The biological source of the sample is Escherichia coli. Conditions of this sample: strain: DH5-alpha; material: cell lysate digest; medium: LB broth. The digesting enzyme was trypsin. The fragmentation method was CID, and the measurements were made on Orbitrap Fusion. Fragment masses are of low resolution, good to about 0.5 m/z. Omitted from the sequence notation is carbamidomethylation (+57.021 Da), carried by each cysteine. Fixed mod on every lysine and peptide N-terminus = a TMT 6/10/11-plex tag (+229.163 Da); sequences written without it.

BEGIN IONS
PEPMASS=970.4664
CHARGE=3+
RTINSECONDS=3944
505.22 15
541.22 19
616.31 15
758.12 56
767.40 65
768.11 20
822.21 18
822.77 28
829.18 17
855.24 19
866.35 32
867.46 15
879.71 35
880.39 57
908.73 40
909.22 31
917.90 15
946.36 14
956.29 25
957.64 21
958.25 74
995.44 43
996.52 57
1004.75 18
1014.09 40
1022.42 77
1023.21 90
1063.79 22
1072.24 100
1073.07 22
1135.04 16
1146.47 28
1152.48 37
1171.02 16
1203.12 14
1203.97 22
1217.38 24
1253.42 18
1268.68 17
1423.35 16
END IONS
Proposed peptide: VHDLNEDAEFDEN(deam)GVEVFDEK
Reliability: 0.50
Not ruled out: VHDLN(deam)EDAEFDENGVEVFDEK (confidence 0.35)
Observed mass: 2908.377 Da
Peak assignments (best match): {"505.22": "y2", "758.12": "b11^2", "767.40": "y4", "822.77": "b12^2", "829.18": "y12^2", "866.35": "y5", "867.46": "y5 M+1", "879.71": "b13^2", "908.73": "b14^2", "958.25": "b15^2", "995.44": "y6", "1022.42": "b16^2", "1072.24": "b17^2", "1203.12": "b19^2"}